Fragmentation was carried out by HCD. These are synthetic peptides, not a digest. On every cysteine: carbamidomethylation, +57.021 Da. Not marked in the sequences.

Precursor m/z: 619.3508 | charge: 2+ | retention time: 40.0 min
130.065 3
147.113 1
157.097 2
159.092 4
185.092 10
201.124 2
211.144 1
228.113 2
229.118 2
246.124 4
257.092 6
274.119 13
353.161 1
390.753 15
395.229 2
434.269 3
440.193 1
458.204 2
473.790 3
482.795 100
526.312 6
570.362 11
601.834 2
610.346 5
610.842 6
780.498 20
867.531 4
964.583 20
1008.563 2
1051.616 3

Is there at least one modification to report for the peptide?
No, none to report.

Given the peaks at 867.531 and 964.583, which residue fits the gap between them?
For a gap of 97.052, the match is proline (P), with residue mass 97.053.

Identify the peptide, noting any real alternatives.
  WSPSPLPGGIVK	confident, 99%

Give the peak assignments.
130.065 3 ?
147.113 1 y1
157.097 2 int. SP-CO
159.092 4 imm W
185.092 10 int. SP
201.124 2 ?
211.144 1 int. PL
228.113 2 ?
229.118 2 ?
246.124 4 a2
257.092 6 ?
274.119 13 b2
353.161 1 b3-H2O
390.753 15 y8^2
395.229 2 int. PSPL
434.269 3 y9^2
440.193 1 b4-H2O
458.204 2 b4
473.790 3 y10-H2O^2
482.795 100 y10^2
526.312 6 y11^2
570.362 11 y6
601.834 2 ?
610.346 5 p-H2O^2
610.842 6 p-NH3^2
780.498 20 y8
867.531 4 y9
964.583 20 y10
1008.563 2 ?
1051.616 3 y11

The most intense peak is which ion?
m/z: 482.795 | Ion: y10^2 | Description: the last 10 residues (PSPLPGGIVK), charge 2+